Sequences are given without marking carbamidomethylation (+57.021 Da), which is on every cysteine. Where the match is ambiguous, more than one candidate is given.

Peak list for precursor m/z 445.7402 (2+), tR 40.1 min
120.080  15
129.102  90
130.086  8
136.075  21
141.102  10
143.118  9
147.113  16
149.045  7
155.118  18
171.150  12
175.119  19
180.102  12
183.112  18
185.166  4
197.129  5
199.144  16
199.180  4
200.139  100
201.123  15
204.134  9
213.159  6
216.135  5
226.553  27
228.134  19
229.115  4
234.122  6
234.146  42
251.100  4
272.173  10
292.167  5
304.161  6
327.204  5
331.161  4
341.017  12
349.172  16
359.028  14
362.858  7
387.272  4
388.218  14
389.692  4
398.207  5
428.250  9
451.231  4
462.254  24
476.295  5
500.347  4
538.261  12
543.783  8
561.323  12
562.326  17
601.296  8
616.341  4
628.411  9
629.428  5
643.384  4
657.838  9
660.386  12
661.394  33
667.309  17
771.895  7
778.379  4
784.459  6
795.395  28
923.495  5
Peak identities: 120.080 is immonium F; 129.102 is y_1-H2O; 130.086 is y_1-NH3; 147.113 is y_1; 204.134 is y_2; 234.122 is a_2; 388.218 is y_4
Likeliest peptide: NFQLPSGK
Confidence: 0.55
Neutral mass: 889.466 Da

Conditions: Sample source (organism): Fervidobacterium pennivorans DSM 9078. Experimental condition: strain: DSM 9078; genome: CP003260. Digestion of the proteins employed trypsin. The instrument in this experiment was Orbitrap Exploris 480.